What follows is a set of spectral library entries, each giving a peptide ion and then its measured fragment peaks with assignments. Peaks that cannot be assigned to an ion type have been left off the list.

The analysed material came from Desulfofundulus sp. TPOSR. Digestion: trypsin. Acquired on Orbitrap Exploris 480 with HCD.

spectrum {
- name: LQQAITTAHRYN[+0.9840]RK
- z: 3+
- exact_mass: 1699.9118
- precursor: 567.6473
101.07:4 <Q immonium>
129.10:4 <y1-H2O>
214.15:2 <a2>
225.12:10 <b2-NH3>
242.15:24 <b2>
303.21:6 <y2>
370.21:4 <b3>
565.79:2 <y9-NH3++>
574.30:19 <y9++>
630.85:19 <y10++>
666.36:58 <y11++>
721.39:9 <y12-H2O++>
721.88:23 <y12-NH3++>
730.39:100 <y12++>
785.91:17 <y13-NH3++>
794.43:7 <y13++>
}
Conf.: high, 95%

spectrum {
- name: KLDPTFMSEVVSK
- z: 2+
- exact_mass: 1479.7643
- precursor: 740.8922
101.11:12 <a1>
120.08:8 <F immonium>
129.10:91 <y1-H2O>
147.11:14 <y1>
199.11:13 <internal PT>
213.09:6 <internal DP>
216.13:8 <y2-H2O>
234.15:40 <y2>
242.19:9 <b2>
333.22:14 <y3>
339.20:9 <b3-H2O>
340.19:8 <b3-NH3>
357.21:69 <b3>
432.28:9 <y4>
562.79:11 <y10++>
648.36:15 <y6>
693.30:12 <internal PTFMSE>
731.89:13 <p-H2O++>
732.39:20 <p-H2O++ iso1>
779.40:14 <y7>
926.47:13 <y8>
1027.52:8 <y9>
1049.50:24 <b9>
1106.57:8 <y10-H2O>
1124.57:100 <y10>
1148.57:30 <b10>
1239.60:48 <y11>
1247.63:20 <b11>
1334.66:6 <b12>
1352.69:21 <y12>
}
Conf.: very high, 99%